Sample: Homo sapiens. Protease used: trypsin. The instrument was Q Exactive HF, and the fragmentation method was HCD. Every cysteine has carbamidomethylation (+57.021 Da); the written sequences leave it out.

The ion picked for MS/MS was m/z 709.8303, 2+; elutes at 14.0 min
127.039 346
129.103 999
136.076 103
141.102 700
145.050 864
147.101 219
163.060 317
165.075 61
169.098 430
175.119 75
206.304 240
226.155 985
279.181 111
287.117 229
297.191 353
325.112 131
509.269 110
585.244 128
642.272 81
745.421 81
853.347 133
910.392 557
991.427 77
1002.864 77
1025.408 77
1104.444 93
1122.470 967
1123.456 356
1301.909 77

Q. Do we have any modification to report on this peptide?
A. Modifications to report: none.

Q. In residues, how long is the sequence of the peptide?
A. It has 16 residues.

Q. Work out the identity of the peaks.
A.
mz,ion
287.117,y2
585.244,y6
642.272,y7
853.347,y10
910.392,y11
1025.408,y12
1122.470,y13
169.098,b2
297.191,b3
509.269,b5
1104.444,y13-H2O
279.181,b3-H2O
141.102,a2
226.155,internal PK

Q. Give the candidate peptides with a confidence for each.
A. APKPDGPGGGPGGSHM
Conf.: high, 99%
Other contenders: none

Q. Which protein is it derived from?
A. RNA-binding protein FUS (FUS, P35637), residues 449 to 464.

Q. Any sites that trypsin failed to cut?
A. Missed sites: 0.

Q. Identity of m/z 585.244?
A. m/z 585.244 is assigned as y6, that is, the last 6 residues (PGGSHM), charge 1+.